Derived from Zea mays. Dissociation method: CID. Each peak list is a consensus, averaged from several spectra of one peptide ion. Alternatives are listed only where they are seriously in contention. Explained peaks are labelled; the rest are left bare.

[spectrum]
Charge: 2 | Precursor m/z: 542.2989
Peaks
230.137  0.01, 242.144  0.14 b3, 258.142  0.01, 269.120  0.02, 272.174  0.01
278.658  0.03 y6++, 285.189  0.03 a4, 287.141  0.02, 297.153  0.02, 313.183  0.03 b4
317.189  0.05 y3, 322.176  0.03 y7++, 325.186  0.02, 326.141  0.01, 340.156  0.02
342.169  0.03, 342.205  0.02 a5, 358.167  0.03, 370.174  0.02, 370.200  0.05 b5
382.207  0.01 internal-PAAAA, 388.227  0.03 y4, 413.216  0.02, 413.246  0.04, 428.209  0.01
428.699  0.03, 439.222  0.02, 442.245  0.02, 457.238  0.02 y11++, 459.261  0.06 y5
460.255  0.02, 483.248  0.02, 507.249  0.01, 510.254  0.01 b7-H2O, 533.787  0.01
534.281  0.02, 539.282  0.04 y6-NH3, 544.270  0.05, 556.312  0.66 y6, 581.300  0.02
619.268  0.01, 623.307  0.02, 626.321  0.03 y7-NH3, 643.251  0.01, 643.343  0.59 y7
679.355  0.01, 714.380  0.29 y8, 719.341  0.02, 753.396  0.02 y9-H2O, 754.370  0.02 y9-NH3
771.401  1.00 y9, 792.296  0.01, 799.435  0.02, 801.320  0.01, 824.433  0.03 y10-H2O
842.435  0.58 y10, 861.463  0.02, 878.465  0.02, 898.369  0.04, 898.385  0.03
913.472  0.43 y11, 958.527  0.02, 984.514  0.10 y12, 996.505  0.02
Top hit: VAAAGASPAAAAR (confidence 99%)
Modifications: none; Molecular formula: C45H78N16O15; Stretches of unproven order: A11-R13